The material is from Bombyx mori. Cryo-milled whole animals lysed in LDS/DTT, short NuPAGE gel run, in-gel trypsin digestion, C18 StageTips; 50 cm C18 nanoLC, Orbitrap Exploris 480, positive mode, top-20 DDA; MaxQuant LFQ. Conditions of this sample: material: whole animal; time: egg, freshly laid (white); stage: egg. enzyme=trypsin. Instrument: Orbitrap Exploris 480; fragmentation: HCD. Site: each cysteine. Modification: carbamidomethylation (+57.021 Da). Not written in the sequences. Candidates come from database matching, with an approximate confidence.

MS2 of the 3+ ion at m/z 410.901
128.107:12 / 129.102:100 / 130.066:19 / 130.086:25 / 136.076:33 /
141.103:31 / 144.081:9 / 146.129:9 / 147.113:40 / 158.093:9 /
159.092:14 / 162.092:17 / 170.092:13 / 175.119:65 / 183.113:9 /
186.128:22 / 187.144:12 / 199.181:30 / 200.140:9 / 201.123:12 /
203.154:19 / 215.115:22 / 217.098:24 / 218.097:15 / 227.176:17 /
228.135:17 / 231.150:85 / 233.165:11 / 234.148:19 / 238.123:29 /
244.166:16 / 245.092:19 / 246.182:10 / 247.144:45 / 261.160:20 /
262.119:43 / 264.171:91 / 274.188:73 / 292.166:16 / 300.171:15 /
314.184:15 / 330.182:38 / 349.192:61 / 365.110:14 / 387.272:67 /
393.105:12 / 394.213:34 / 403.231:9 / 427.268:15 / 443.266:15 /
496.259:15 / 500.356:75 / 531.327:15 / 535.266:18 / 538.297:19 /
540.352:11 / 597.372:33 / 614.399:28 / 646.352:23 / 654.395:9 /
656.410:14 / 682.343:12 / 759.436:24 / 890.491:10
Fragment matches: y1+ = 175.12; y3+ = 403.23; y4+ = 531.33; y5+ = 646.35; y6+ = 759.44; b2+ = 227.18; y1-NH3+ = 158.09; a2+ = 199.18
Suggested sequence: IINMLDKIDR (probable, 90%)
Mods: none
Elemental formula: C53H95N15O16S
Theoretical neutral mass: 1229.6802 Da
Intensity explained: 11%
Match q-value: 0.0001
Observed mass: 1229.681 Da
Residues whose order the peaks leave open: N3-M4, I8-D9